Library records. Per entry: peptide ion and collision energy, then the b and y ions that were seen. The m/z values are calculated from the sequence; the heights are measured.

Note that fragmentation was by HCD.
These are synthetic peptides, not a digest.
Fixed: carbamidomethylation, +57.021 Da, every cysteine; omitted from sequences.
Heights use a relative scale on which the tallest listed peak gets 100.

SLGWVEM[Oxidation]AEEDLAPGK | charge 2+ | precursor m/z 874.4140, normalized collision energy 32
[147.113,9] "y(1)"
[201.123,10] "b(2)"
[204.134,13] "y(2)"
[258.145,8] "b(3)"
[301.187,100] "y(3)"
[372.224,19] "y(4)"
[444.224,13] "b(4)"
[485.308,7] "y(5)"
[543.293,6] "b(5)"
[600.335,5] "y(6)"
[672.335,2] "b(6)"
[729.378,5] "y(7)"
[745.845,2] "y(13)²⁺"
[858.420,10] "y(8)"
[929.457,11] "y(9)"
[1076.493,9] "y(10)"
[1205.535,21] "y(11)"
[1263.520,2] "b(11)"
[1304.604,12] "y(12)"
[1547.705,2] "y(14)"

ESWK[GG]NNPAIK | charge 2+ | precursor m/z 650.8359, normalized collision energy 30
[147.113,63] "y(1)"
[217.082,5] "b(2)"
[260.197,33] "y(2)"
[331.234,10] "y(3)"
[403.161,1] "b(3)"
[428.287,68] "y(4)"
[449.759,19] "y(7)²⁺"
[521.241,2] "b(8)²⁺"
[542.330,29] "y(5)"
[542.799,72] "y(8)²⁺"
[586.315,17] "y(9)²⁺"
[645.299,5] "b(4)"
[656.373,100] "y(6)"
[873.385,5] "b(6)"
[898.510,56] "y(7)"
[1041.475,5] "b(8)"
[1084.590,12] "y(8)"
[1154.559,6] "b(9)"
[1171.622,1] "y(9)"

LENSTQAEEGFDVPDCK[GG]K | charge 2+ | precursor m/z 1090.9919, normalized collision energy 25
[545.257,4] "b(5)"
[549.281,9] "y(3)"
[664.308,5] "y(4)"
[673.315,4] "b(6)"
[744.352,8] "b(7)"
[761.361,100] "y(5)"
[860.429,23] "y(6)"
[869.391,4] "y(14)²⁺"
[873.395,6] "b(8)"
[912.907,4] "y(15)²⁺"
[969.929,15] "y(16)²⁺"
[975.456,15] "y(7)"
[1002.437,6] "b(9)"
[1034.450,6] "y(17)²⁺"
[1122.525,5] "y(8)"
[1179.546,27] "y(9)"
[1206.527,5] "b(11)"
[1308.589,15] "y(10)"
[1321.554,13] "b(12)"
[1420.623,17] "b(13)"
[1437.631,19] "y(11)"
[1508.669,18] "y(12)"
[1636.727,5] "y(13)"

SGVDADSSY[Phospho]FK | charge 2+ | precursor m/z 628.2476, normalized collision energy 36
[145.061,30] "b(2)"
[147.113,37] "y(1)"
[244.129,31] "b(3)"
[294.181,41] "y(2)"
[359.156,19] "b(4)"
[430.193,3] "b(5)"
[537.211,47] "y(3)"
[624.243,43] "y(4)"
[711.275,97] "y(5)"
[826.302,63] "y(6)"
[897.339,56] "y(7)"
[1012.366,100] "y(8)"